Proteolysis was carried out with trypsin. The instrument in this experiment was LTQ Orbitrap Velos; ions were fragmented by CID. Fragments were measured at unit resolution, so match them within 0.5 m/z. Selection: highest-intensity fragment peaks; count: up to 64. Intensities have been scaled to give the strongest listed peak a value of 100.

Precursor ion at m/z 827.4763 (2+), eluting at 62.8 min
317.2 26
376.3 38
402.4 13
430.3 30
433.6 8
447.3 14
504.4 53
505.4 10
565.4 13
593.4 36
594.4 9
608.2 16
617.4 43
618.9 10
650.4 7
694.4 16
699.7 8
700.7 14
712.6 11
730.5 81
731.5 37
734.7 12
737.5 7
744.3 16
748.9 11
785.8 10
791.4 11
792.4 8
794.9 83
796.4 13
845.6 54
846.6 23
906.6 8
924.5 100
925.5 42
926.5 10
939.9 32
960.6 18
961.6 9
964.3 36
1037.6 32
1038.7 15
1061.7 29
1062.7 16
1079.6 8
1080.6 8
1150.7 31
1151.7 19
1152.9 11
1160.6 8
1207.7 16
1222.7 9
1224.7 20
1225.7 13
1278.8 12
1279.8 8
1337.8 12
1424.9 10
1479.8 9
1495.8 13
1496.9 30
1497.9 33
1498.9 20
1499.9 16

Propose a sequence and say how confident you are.
1) (+229.16)-SLYTDDILGAK(+229.16) (99%)

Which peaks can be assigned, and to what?
y1 376.3; y2 447.3; y3 504.4; y4 617.4; y5 730.5; y6 845.6; y7 960.6; y8 1061.7; y9 1224.7; y10 1337.8; b1 317.2; b2 430.3; b3 593.4; b4 694.4; b6 924.5; b7 1037.6; b8 1150.7; b9 1207.7; b10 1278.8; y5-H2O 712.6; b5-H2O 791.4; b6-H2O 906.6; a2 402.4; a3 565.4; y3 M+1 505.4; b3 M+1 594.4; y5 M+1 731.5; y6 M+1 846.6; b6 M+1 925.5; y7 M+1 961.6; b7 M+1 1038.7; y8 M+1 1062.7; b8 M+1 1151.7; y9 M+1 1225.7; b10 M+1 1279.8

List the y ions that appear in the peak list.
y1, y2, y3, y4, y5, y6, y7, y8, y9 and y10.

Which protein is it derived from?
Uncharacterized protein (PECAL_4P28080, A0A8J2SQX5), residues 238 to 248 (shared; other genes: 1).

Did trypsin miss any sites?
No.